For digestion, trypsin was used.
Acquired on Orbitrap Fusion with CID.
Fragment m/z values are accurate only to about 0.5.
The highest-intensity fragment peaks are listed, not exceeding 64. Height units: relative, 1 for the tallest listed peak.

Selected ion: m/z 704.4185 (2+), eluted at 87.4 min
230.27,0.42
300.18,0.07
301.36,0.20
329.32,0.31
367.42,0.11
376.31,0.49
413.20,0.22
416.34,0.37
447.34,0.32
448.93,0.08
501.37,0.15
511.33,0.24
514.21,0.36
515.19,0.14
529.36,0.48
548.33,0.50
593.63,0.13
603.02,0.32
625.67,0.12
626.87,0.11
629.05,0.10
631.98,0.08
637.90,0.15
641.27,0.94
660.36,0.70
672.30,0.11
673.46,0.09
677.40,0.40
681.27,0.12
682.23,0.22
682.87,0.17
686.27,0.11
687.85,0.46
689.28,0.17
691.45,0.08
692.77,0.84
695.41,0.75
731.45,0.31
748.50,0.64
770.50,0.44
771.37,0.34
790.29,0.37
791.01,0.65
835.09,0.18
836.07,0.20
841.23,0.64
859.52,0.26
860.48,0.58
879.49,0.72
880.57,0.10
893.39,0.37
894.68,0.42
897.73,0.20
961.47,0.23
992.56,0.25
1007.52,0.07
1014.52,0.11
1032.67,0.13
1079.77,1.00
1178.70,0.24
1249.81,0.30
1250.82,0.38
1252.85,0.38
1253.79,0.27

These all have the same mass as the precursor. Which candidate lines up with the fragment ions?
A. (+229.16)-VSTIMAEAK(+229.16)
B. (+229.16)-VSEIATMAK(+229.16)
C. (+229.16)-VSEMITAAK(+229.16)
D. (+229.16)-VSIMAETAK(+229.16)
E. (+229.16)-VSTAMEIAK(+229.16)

The answer is D.

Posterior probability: 99%
Fragment assignments: 301.36 [a1], 329.32 [b1], 376.31 [y1], 416.34 [b2], 447.34 [y2], 501.37 [a3], 511.33 [b3-H2O], 529.36 [b3], 548.33 [y3], 660.36 [b4], 677.40 [y4], 695.41 [parent-H2O^2], 731.45 [b5], 748.50 [y5], 860.48 [b6], 879.49 [y6], 880.57 [y6 isotope], 961.47 [b7], 992.56 [y7], 1014.52 [b8-H2O], 1032.67 [b8], 1079.77 [y8]